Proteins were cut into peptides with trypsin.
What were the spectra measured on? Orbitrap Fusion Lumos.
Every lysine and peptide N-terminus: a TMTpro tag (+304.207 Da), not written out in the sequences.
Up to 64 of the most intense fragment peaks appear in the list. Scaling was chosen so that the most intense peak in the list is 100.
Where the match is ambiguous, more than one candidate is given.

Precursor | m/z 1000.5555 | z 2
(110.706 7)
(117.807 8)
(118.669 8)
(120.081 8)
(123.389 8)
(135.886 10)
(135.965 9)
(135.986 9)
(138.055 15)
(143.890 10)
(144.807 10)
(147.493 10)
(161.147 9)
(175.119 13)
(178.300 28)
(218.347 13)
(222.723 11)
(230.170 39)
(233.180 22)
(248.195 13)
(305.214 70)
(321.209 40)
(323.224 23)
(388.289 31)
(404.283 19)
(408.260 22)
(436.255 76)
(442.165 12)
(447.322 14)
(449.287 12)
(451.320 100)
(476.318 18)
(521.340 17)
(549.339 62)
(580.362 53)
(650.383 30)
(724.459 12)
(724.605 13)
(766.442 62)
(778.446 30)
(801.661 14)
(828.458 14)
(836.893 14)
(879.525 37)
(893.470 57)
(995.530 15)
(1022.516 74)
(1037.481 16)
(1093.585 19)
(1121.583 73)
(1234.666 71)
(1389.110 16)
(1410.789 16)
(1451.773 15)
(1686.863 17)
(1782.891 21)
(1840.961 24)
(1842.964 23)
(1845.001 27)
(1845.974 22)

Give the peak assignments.
mz,ion
451.320,y1+
436.255,b1+
1022.516,b6+
1121.583,b7+
1234.666,b8+
305.214,whole tag
766.442,y3+
549.339,b2+
893.470,b5+
580.362,y2+
879.525,y4+
650.383,b3+
778.446,b4+
408.260,a1+
1093.585,a7+
521.340,a2+
1451.773,y9+

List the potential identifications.
MLTQDEVLWEK, very strong, 99%

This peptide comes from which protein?
Major vault protein (Mvp, Q9EQK5), residues 407 to 417.